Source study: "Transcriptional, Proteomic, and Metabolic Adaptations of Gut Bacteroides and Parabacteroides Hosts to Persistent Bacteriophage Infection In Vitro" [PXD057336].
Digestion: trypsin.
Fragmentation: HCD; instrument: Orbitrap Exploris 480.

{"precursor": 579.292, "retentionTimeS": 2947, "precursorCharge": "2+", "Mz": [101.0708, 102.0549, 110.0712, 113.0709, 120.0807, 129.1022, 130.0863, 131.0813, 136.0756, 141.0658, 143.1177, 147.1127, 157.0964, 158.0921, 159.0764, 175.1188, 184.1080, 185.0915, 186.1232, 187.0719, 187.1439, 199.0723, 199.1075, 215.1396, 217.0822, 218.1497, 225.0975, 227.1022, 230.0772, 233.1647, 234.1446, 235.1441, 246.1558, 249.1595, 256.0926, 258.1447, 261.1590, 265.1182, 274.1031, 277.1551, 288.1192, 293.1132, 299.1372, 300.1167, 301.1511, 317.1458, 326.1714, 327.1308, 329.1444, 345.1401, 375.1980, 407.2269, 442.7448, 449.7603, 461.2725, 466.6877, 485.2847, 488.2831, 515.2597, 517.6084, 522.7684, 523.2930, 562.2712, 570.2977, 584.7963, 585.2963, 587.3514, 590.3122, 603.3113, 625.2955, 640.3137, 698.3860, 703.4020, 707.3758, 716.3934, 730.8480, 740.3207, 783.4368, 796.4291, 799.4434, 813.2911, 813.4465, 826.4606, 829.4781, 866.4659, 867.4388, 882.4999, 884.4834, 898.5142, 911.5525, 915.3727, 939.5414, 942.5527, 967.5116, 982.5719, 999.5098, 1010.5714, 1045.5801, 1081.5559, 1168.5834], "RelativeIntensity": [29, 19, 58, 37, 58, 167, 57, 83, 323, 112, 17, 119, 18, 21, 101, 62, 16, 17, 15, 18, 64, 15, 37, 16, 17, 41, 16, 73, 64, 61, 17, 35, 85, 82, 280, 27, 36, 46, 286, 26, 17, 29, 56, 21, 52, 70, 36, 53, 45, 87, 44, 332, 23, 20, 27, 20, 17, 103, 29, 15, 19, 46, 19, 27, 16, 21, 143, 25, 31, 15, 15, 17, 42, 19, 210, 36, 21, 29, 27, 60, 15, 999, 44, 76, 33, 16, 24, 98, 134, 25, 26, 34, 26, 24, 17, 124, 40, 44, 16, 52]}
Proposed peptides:
1. GTDAPEVIEAR | 0.99
Chemical formula: C48H80N14O19; Calculated monoisotopic mass: 1156.5724 Da; Cleavages seen: 9 of 10; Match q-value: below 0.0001; Neutral mass: 1156.569 Da
Labelled peaks:
813.4465 y7
407.2269 y7++
274.1031 b3
256.0926 b3-H2O
716.3934 y6
587.3514 y5
999.5098 y9
141.0658 b2-H2O
488.2831 y4
159.0764 b2
884.4834 y8
345.1401 b4
246.1558 y2
131.0813 a2
227.1022 internal PE
317.1458 a4
175.1188 y1
327.1308 b4-H2O
375.1980 y3
199.1075 internal PE-CO
326.1714 internal PEV
866.4659 y8-H2O
442.7448 y8++
158.0921 y1-NH3
102.0549 immonium E
187.0719 internal DA
217.0822 internal TD
698.3860 y6-H2O
288.1192 internal TDA
199.0723 internal TD-H2O
Likely interfering peptide: IYYESNTYLEGKEK (3+), giving y1 147.1127, b2 277.1551, y4 461.2725, y5 590.3122, y6 703.4020, y8 967.5116, y9 1081.5559, y10 1168.5834